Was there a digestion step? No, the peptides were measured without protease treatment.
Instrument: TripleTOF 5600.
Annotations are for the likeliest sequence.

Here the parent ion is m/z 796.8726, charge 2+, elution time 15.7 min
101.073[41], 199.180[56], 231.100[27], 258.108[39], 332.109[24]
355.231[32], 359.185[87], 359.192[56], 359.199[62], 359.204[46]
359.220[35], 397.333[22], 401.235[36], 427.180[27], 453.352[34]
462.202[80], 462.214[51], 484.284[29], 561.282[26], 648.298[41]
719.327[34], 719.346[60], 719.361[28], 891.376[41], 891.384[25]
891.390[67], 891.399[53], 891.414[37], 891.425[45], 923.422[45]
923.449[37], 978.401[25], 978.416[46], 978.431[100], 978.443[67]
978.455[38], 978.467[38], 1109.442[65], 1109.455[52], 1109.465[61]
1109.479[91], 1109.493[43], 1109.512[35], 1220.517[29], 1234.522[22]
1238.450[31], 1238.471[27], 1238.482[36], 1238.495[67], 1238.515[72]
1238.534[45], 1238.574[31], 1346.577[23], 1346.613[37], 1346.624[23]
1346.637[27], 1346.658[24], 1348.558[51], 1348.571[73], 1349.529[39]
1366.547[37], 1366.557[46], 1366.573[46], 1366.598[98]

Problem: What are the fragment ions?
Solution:
462.20	y4
891.39	y9
1238.50	y12
1109.47	y11
719.35	y7
359.19	y3
199.18	a2
1348.56	y13-H2O
978.42	y10
1366.56	y13
648.30	y6
1349.53	y13-NH3
355.23	b3
484.28	b4
1234.52	b12

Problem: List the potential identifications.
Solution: LIQEMSGDASVCPDK (99%)

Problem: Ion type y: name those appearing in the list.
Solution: y3, y4, y6, y7, y9, y10, y11, y12 and y13.